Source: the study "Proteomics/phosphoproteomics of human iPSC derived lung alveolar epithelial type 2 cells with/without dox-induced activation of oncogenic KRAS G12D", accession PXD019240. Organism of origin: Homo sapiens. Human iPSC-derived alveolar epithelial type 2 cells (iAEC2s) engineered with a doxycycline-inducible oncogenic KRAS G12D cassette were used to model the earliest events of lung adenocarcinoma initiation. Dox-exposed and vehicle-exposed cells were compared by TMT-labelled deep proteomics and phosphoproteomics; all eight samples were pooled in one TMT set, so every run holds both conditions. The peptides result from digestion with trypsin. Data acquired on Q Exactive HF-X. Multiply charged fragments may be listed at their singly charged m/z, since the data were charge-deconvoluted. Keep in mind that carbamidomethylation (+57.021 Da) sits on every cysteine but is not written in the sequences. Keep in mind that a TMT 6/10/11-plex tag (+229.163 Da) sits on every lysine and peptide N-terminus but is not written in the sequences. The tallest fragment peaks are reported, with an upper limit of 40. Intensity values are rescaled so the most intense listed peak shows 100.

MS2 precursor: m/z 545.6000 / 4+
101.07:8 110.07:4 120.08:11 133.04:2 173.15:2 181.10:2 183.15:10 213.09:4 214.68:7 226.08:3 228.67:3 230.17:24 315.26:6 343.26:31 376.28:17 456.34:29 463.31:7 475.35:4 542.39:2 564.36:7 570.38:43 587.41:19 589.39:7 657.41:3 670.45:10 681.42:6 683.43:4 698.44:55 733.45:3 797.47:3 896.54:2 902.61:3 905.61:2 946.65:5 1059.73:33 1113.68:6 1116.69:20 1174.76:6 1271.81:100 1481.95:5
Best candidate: LINQPLPDLKNVK
Confidence: 99%
Elemental formula: C92[13C]12H178N21[15N]3O25; Mass error: +0.0 ppm; Bonds covered: 11 of 12; Taxon: Homo sapiens
Identified fragments: 376.28 y1 | 475.35 y2 | 589.39 y3 | 946.65 y4 | 1059.73 y5 | 1174.76 y6 | 1271.81 y7 | 1481.95 y9 | 343.26 b1 | 456.34 b2 | 570.38 b3 | 698.44 b4 | 681.42 b4-NH3 | 315.26 a1 | 542.39 a3 | 670.45 a4 | 213.09 internal PD | 683.43 internal PDLK | 797.47 internal PDLKN | 896.54 internal PDLKNV | 101.07 Imm-Q | 230.17 cleaved tag